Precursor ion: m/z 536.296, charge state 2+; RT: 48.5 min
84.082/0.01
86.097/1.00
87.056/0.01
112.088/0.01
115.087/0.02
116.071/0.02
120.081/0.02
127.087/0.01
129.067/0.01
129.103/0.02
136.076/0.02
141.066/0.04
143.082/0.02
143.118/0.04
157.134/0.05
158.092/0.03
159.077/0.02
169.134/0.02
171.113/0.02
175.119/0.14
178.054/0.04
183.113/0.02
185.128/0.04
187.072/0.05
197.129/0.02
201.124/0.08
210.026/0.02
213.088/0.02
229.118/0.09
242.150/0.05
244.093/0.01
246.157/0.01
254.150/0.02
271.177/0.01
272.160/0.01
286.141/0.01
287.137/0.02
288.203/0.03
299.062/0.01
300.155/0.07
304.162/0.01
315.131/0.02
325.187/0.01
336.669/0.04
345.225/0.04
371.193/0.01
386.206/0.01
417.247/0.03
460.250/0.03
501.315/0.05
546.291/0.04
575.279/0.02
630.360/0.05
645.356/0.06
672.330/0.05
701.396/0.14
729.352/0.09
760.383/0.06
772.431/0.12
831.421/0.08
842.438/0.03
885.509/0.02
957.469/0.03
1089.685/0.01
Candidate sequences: {"ADLAAENVLR": 0.99}
PTMs: none
Elemental formula: C45H78N14O16
Monoisotopic mass: 1070.5720 Da
Matched intensity: 65%
Neutral mass: 1070.577 Da
Cleavage: one end was not made by the enzyme
Marked peaks:
- 86.097: Imm-L/I
- 701.396: y6
- 175.119: y1
- 772.431: y7
- 229.118: internal DL
- 201.124: internal DL-CO
- 300.155: b3
- 630.360: y5
- 187.072: b2
- 501.315: y4
- 157.134: internal LA-CO
- 185.128: internal LA
- 158.092: y1-NH3
- 288.203: y2
- 159.077: a2
- 115.087: internal AA-CO
- 315.131: internal AEN
- 885.509: y8
- 143.082: internal AA
- 87.056: Imm-N
- 272.160: a3
- 112.088: Imm-R-NH3
- 271.177: y2-NH3
- 371.193: b4
- 244.093: internal EN

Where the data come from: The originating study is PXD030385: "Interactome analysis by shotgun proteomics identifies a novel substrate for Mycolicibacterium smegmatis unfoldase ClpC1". The material is from Mycolicibacterium smegmatis MC2 155. The peptides result from digestion with trypsin. The data come from Q Exactive.